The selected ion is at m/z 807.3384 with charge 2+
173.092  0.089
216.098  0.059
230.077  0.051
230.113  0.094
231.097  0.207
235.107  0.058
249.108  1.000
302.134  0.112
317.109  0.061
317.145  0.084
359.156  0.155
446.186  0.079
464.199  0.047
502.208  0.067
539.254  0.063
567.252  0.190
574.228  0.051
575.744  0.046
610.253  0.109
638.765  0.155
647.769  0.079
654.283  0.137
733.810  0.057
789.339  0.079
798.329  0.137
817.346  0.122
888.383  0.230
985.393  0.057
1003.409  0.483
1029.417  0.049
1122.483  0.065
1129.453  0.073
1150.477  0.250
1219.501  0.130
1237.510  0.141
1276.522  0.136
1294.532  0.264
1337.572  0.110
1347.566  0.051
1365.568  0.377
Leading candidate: DNSLHSYADFSGATE
Assignment confidence: very strong
Modifications: none | Molecular formula: C68H96N18O28 | Monoisotopic mass: 1612.6641 Da | Mass error: -1.2 ppm | Explained intensity: 96% | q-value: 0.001 | Source protein: Peptide-N(4)-(N-acetyl-beta-glucosaminyl)asparagine amidase (NGLY1, Q96IV0) | Residues: 597-611 | Neutral mass: 1612.662 Da | Residues whose order the peaks leave open: D1-N2, L4-H5
Ion assignments: 173.092: int(AT), 216.098: int(SGA), 230.077: b(2), 230.113: int(GAT), 231.097: y(2)-H2O, 235.107: int(YA), 249.108: y(2), 302.134: y(3)-H2O, 317.109: b(3), 317.145: int(SGAT), 359.156: y(4)-H2O, 446.186: y(5)-H2O, 464.199: y(5), 502.208: b(9)(2+), 539.254: a(5), 567.252: b(5), 575.744: b(10)(2+), 610.253: b(11)-H2O(2+), 638.765: b(12)-H2O(2+), 647.769: b(12)(2+), 654.283: b(6), 733.810: b(14)(2+), 798.329: precursor-H2O(2+), 817.346: b(7), 888.383: b(8), 985.393: b(9)-H2O, 1003.409: b(9), 1029.417: y(10)-H2O, 1122.483: a(10), 1150.477: b(10), 1219.501: b(11)-H2O, 1237.510: b(11), 1276.522: b(12)-H2O, 1294.532: b(12), 1337.572: a(13), 1347.566: b(13)-H2O, 1365.568: b(13)

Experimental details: Taxonomy: Homo sapiens. Conditions of this sample: strain: LP-1; material: cell line MHC class I immunopeptides; extract: 35% acetonitrile C18 elution. Enzyme field: none; sample not digested. Spectra were acquired by HCD fragmentation; the instrument was Q Exactive.